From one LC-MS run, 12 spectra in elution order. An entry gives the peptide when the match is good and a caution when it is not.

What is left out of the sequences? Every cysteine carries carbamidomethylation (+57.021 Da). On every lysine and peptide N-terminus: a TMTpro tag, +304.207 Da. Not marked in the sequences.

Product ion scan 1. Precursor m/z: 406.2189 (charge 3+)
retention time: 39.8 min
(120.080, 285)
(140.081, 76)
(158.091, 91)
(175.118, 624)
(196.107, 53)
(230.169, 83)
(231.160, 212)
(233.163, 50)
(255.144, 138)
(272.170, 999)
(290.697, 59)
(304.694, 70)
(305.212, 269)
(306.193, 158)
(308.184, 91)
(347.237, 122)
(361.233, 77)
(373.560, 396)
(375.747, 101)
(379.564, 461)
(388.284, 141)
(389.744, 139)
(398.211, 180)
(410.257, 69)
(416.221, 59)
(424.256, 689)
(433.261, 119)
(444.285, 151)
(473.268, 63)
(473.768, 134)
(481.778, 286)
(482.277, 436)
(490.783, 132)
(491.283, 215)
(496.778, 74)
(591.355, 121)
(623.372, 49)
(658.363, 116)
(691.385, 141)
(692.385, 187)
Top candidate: RFIGS[Phospho]PR
Match confidence: near certain, 99%
Next best: nothing close
Error: -8.3 ppm
Cleavages seen: 6 of 6
Precursor neutral mass: 1215.635 Da
Ion assignments:
F immonium 120.080
y(1)-NH3 158.091
y(1) 175.118
b(1)++ 231.160
y(2)-NH3 255.144
y(2) 272.170
b(2)++ 304.694
intact tag 305.212
b(3)++ 361.233
parent-H3PO4+++ 373.560
b(4)++ 389.744
y(4)-H3PO4 398.211
b(5)-H3PO4++ 424.256
b(2)-NH3 591.355
y(6)-H3PO4 658.363

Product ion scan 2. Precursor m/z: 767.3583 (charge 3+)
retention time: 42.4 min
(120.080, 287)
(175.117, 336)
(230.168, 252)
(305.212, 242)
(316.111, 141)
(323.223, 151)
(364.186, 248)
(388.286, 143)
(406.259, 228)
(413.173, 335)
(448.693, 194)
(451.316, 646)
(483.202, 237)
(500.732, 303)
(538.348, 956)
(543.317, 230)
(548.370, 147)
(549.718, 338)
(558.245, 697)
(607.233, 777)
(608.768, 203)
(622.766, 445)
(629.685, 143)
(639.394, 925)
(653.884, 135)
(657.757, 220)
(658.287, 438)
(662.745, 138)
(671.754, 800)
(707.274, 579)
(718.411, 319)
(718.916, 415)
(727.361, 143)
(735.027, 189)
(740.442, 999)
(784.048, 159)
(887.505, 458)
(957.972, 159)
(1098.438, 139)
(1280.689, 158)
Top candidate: THS[Phospho]DASDDEAFTTSK
Match confidence: very likely, 90%
Next best: nothing close
Error: +1.2 ppm
Cleavages seen: 12 of 14
Precursor neutral mass: 2299.053 Da
Ion assignments:
F immonium 120.080
intact tag 305.212
int(DEA) 316.111
b(4)-H3PO4++ 364.186
b(1) 406.259
b(4)++ 413.173
b(5)++ 448.693
y(1) 451.316
b(6)-H2O++ 483.202
b(7)-H3PO4++ 500.732
y(2) 538.348
b(2) 543.317
b(7)++ 549.718
b(8)-H3PO4++ 558.245
b(8)++ 607.233
b(9)-H3PO4++ 622.766
y(3) 639.394
b(10)-H3PO4++ 658.287
b(9)-H2O++ 662.745
b(9)++ 671.754
b(10)++ 707.274
b(4)-H3PO4 727.361
y(4) 740.442
y(5) 887.505
b(7) 1098.438

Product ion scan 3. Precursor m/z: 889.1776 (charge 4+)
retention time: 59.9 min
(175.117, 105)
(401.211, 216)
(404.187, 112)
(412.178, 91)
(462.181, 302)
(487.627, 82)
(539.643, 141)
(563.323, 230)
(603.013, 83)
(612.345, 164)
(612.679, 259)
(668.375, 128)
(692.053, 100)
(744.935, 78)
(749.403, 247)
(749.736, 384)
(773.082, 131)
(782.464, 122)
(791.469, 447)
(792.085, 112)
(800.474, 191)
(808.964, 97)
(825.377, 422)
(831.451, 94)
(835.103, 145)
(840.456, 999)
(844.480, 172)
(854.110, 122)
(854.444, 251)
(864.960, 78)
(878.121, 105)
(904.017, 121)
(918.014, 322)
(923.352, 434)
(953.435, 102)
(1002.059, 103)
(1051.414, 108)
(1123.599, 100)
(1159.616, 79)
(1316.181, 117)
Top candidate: RAQVLATIHGHAGAFPAAGDAGEGAPGGGSS[Phospho]PER
Match confidence: likely, 75%
Next best: RAQVLATIHGHAGAFPAAGDAGEGAPGGGS[Phospho]SPER - long shot, 15%
These differ only in where the modification sits.
Precursor neutral mass: 3552.681 Da
Ion assignments (top candidate):
y(1) 175.117
y(3) 401.211
int(PAAGD) 412.178
y(9)++ 462.181
b(13)+++ 539.643
b(14)+++ 563.323
b(15)+++ 612.345
b(15)+++ iso1 612.679
b(17)+++ 668.375
b(18)+++ 692.053
b(11)++ 744.935
b(20)+++ 749.403
b(20)+++ iso1 749.736
b(21)+++ 773.082
b(22)+++ 792.085
b(13)++ 808.964
y(9)-H3PO4 825.377
b(23)+++ 835.103
b(14)++ 844.480
b(24)+++ 854.110
b(24)+++ iso1 854.444
b(15)++ 918.014
y(9) 923.352
y(11)-H3PO4 953.435
b(17)++ 1002.059
y(11) 1051.414
b(20)++ 1123.599
b(25)++ 1316.181

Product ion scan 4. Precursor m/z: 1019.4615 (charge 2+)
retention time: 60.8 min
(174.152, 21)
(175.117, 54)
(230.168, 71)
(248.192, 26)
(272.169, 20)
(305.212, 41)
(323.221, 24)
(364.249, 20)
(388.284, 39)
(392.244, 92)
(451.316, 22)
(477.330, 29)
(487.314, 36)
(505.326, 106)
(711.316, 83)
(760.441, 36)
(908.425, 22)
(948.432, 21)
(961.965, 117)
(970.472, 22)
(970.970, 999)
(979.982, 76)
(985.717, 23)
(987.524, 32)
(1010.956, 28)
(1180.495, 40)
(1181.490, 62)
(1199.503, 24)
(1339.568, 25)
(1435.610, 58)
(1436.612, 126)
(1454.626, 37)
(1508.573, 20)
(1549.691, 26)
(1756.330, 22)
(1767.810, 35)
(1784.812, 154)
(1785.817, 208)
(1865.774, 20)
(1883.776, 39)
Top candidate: SLPASPSTS[Phospho]DFCQTR
Match confidence: long shot, 35%
Next best: SLPASPS[Phospho]TSDFCQTR - long shot, 30%; SLPASPST[Phospho]SDFCQTR - long shot, 15%; SLPAS[Phospho]PSTSDFCQTR - long shot, 10%
These differ only in where the modification sits.
Precursor neutral mass: 2036.908 Da
Ion assignments (top candidate):
y(1) 175.117
intact tag 305.212
a(1) 364.249
b(1) 392.244
a(2) 477.330
b(2)-H2O 487.314
b(2) 505.326
y(5) 711.316
b(5) 760.441
parent-H3PO4++ 970.472
parent-NH3++ 1010.956
y(10)-H3PO4 1180.495
y(13)-H3PO4 1435.610

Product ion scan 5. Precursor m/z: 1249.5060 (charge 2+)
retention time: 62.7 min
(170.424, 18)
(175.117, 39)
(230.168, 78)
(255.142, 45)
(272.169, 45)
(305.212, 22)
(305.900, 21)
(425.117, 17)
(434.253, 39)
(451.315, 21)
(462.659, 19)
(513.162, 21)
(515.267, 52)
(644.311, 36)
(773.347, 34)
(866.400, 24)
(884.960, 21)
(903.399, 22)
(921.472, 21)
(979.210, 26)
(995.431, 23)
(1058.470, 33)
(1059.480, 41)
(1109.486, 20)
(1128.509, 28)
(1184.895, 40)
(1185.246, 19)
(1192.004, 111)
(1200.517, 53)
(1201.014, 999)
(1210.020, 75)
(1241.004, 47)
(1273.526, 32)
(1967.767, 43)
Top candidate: ESSEEEYDS[Phospho]GVEEEGWPR
Match confidence: very likely, 95%
Next best: nothing close
Error: -6.3 ppm
Cleavages seen: 10 of 17
Precursor neutral mass: 2496.997 Da
Ion assignments:
y(1) 175.117
y(2)-NH3 255.142
y(2) 272.169
intact tag 305.212
b(1) 434.253
y(4) 515.267
y(5) 644.311
y(6) 773.347
b(5) 866.400
b(6) 995.431
y(9) 1058.470
y(9) iso1 1059.480
parent-H3PO4++ 1200.517
b(8) 1273.526

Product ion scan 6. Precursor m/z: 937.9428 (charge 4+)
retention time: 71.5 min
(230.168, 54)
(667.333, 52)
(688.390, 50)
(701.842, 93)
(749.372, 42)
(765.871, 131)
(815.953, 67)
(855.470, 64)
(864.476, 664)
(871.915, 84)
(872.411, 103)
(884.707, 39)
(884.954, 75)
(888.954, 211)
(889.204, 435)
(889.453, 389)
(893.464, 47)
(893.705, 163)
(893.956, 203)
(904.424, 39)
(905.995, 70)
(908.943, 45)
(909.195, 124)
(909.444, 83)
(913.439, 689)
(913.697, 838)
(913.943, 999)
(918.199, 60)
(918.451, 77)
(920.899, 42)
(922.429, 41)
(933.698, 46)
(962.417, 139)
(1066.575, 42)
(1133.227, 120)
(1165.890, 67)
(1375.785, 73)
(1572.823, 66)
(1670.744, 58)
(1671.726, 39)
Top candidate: WEETRTPES[Phospho]QPDT[Phospho]PPGTPLVSQDEKR
Match confidence: likely, 70%
Next best: WEETRT[Phospho]PESQPDT[Phospho]PPGTPLVSQDEKR - long shot, 15%
These differ only in where the modification sits.
Precursor neutral mass: 3747.742 Da
Ion assignments (top candidate):
b(8)++ 667.333
y(9)++ 688.390
b(9)-H3PO4++ 701.842
b(3) 749.372
b(10)-H3PO4++ 765.871
y(12)++ 815.953
y(13)-H2O++ 855.470
y(13)++ 864.476
b(12)-H3PO4++ 871.915
b(12)-H3PO4++ iso1 872.411
y(14)-H3PO4++ 905.995
parent-H3PO4++++ 913.439
parent-H3PO4++++ iso1 913.697
parent-H3PO4++++ iso2 913.943
b(12)++ 920.899
b(13)-H3PO4++ 962.417
y(6) 1066.575
y(9) 1375.785

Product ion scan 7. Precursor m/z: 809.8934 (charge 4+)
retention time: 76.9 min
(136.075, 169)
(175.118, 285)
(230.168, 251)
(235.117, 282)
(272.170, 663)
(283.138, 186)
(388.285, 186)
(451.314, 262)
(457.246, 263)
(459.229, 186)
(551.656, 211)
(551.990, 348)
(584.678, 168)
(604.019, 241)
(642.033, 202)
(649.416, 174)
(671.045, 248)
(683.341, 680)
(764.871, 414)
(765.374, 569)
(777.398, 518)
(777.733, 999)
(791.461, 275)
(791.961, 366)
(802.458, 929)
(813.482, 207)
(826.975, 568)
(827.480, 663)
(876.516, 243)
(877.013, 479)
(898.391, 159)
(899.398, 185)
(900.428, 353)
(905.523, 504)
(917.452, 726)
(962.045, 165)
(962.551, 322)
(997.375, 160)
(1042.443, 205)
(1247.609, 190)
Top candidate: KLREVMESAVGNSSGSGQNEES[Phospho]PR
Match confidence: very likely, 90%
Next best: nothing close
Error: -10.6 ppm
Cleavages seen: 6 of 23
Precursor neutral mass: 3235.544 Da
Ion assignments:
y(1) 175.118
y(2) 272.170
b(9)+++ 551.656
b(9)+++ iso1 551.990
b(10)+++ 584.678
b(8)++ 791.461
b(8)++ iso1 791.961
b(9)++ 826.975
b(9)++ iso1 827.480
b(10)++ 876.516
b(10)++ iso1 877.013
y(8)-H3PO4 898.391
b(12)++ 962.045
b(12)++ iso1 962.551
y(10)-H3PO4 1042.443

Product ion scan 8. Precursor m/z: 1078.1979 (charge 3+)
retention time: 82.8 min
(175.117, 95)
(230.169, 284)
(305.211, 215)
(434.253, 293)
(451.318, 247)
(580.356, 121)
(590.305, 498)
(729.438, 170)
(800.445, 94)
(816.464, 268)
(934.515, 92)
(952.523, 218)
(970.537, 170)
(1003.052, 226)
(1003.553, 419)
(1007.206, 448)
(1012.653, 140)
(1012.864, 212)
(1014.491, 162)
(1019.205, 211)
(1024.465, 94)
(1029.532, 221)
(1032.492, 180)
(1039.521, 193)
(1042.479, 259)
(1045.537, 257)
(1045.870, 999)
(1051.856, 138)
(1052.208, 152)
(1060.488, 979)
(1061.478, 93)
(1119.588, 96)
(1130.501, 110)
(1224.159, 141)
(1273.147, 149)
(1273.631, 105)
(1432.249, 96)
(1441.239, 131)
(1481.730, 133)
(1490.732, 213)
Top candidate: ESS[Phospho]PLYS[Phospho]PTFSDSTSAVKEK
Match confidence: likely, 80%
Next best: ES[Phospho]SPLYS[Phospho]PTFSDSTSAVKEK - long shot, 5%
These differ only in where the modification sits.
Precursor neutral mass: 3231.572 Da
Ion assignments (top candidate):
intact tag 305.211
b(1) 434.253
y(1) 451.318
y(2) 580.356
b(3)-H3PO4 590.305
y(8)++ 729.438
b(5)-H3PO4 800.445
y(13)++ 1003.052
y(13)++ iso1 1003.553
y(3) 1012.653
parent-H3PO4+++ 1045.537
b(6) 1061.478
b(7)-H3PO4 1130.501
y(17)-H3PO4++ 1224.159
y(17)++ 1273.147

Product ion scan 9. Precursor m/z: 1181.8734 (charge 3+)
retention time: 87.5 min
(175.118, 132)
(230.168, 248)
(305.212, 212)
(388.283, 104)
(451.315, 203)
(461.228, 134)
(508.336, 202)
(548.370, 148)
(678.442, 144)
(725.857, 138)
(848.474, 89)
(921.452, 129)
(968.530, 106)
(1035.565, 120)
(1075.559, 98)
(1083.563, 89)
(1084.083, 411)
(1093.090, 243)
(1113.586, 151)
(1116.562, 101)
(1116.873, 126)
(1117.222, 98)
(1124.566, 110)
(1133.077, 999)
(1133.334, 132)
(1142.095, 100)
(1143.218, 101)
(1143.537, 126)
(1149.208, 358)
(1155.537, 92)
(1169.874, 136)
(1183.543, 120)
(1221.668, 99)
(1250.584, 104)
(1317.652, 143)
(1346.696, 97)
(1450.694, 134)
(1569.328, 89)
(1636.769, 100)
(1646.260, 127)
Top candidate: RTDEDAVLMDGMTES[Phospho]DTASVNENGLGK
Match confidence: toss-up, 50%
Next best: RTDEDAVLMDGMTESDT[Phospho]ASVNENGLGK - long shot, 20%; RTDEDAVLMDGMT[Phospho]ESDTASVNENGLGK - long shot, 15%
These differ only in where the modification sits.
Precursor neutral mass: 3542.598 Da
Ion assignments (top candidate):
intact tag 305.212
y(1) 451.315
b(5)++ 461.228
y(2) 508.336
y(4) 678.442
b(10)++ 725.857
b(5) 921.452
y(7) 1035.565
parent-H3PO4+++ 1149.208
y(9) 1221.668
b(9)-H2O 1317.652
b(10) 1450.694

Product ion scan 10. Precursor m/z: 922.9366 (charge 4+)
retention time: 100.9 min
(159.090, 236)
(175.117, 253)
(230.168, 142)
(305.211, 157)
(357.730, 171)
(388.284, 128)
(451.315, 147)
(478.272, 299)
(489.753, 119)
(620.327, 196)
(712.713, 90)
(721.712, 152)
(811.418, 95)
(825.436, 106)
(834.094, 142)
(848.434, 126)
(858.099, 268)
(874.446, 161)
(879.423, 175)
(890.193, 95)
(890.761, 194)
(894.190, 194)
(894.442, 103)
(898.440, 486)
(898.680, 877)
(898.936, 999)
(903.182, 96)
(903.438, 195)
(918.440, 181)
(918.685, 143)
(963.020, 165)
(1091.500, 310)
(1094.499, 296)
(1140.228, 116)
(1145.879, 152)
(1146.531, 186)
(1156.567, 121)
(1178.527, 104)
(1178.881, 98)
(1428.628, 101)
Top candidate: SNNVEMDWVLKHTGPNS[Phospho]PDTANDGFVR
Match confidence: likely, 70%
Next best: SNNVEMDWVLKHT[Phospho]GPNSPDTANDGFVR - long shot, 20%
These differ only in where the modification sits.
Precursor neutral mass: 3687.717 Da
Ion assignments (top candidate):
W immonium 159.090
y(1) 175.117
intact tag 305.211
y(4) 478.272
b(3) 620.327
b(13)+++ 721.712
b(5) 848.434
y(8) 879.423
parent-H3PO4++++ 898.440
parent-H2O++++ 918.440
parent-NH3++++ 918.685
b(11)++ 963.020
y(10) 1091.500
b(7) 1094.499
y(14)-H3PO4 1428.628

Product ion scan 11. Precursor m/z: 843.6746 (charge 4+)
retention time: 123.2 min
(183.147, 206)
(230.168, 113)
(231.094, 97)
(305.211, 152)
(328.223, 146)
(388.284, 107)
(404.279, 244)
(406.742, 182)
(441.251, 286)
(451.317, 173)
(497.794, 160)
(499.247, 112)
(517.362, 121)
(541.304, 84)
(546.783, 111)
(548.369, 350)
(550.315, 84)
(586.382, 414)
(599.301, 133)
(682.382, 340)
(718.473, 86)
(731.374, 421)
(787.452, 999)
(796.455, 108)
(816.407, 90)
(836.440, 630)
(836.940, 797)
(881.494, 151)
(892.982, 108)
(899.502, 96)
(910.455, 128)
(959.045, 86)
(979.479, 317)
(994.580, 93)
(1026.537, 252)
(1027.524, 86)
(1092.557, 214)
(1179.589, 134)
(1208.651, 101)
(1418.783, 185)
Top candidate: VLS[Phospho]PESLSCTEIPIPLNERHS[Phospho]PK
Match confidence: near certain, 99%
Next best: nothing close
Error: -6.0 ppm
Cleavages seen: 8 of 22
Precursor neutral mass: 3370.669 Da
Ion assignments:
int(TE) 231.094
intact tag 305.211
b(1) 404.279
y(1) 451.317
b(2) 517.362
y(2) 548.369
b(3)-H3PO4 586.382
y(9)-H3PO4++ 682.382
y(9)++ 731.374
y(11)-H3PO4++ 787.452
y(11)++ 836.440
y(11)++ iso1 836.940
y(12)++ 892.982
b(6)-H3PO4 899.502
b(5) 910.455
y(14)-H3PO4++ 959.045
b(6)-H2O 979.479
b(7)-H2O 1092.557
b(8)-H2O 1179.589

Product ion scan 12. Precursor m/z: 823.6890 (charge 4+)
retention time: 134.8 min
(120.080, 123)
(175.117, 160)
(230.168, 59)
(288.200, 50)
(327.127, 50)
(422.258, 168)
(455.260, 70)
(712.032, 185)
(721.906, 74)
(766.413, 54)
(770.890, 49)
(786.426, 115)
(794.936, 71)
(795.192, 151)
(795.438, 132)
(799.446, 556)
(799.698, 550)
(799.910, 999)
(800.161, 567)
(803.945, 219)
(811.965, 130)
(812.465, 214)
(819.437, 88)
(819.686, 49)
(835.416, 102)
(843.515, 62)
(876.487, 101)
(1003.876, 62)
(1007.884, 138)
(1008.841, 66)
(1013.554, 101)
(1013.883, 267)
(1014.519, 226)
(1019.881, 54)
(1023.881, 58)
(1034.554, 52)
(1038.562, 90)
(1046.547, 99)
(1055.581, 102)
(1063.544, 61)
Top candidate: S[Phospho]SKSFSLDEPPLFIPDNIATIRR
Match confidence: long shot, 25%
Next best: SS[Phospho]KSFSLDEPPLFIPDNIATIRR - long shot, 25%; SSKS[Phospho]FSLDEPPLFIPDNIATIRR - long shot, 25%; SSKSFS[Phospho]LDEPPLFIPDNIATIRR - long shot, 15%
These differ only in where the modification sits.
Precursor neutral mass: 3290.727 Da
Ion assignments (top candidate):
F immonium 120.080
y(1) 175.117
int(PDN) 327.127
y(7)++ 422.258
int(PPLF) 455.260
b(8)-H3PO4++ 721.906
b(8)++ 770.890
b(9)-H3PO4++ 786.426
y(14)++ 811.965
y(14)++ iso1 812.465
parent-NH3++++ 819.437
parent-NH3++++ iso1 819.686
b(9)++ 835.416
y(7) 843.515
y(15)++ 876.487
b(13)-H3PO4++ 1013.554
y(9)-NH3 1038.562
y(9) 1055.581

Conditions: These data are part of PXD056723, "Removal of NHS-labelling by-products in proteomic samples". The study's record names Homo sapiens and Bos taurus. The study develops a post-labelling treatment to reverse over-labelling of serine, threonine and tyrosine residues by NHS-ester isobaric (TMT) reagents, aiming to improve identification and quantitation. A BSA/casein digest was treated with methanol, ammonium hydroxide, hydroxylamine or methylamine, and TMTpro-labelled Expi293 human cell peptides were quenched with Tris, hydroxylamine or methylamine, then pooled and phospho-enriched to test compatibility with phosphopeptides. Tryptic digests labelled with TMTpro, quenched/treated with Tris, hydroxylamine or methylamine (or methanol, ammonium hydroxide for protein mix, 3 h); channels pooled and phosphopeptides enriched with magnetic Zr IMAC beads; LC-MS/MS on Orbitrap Ascend. The digest was prepared with trypsin. Mass spectrometer Orbitrap Ascend, fragmentation HCD.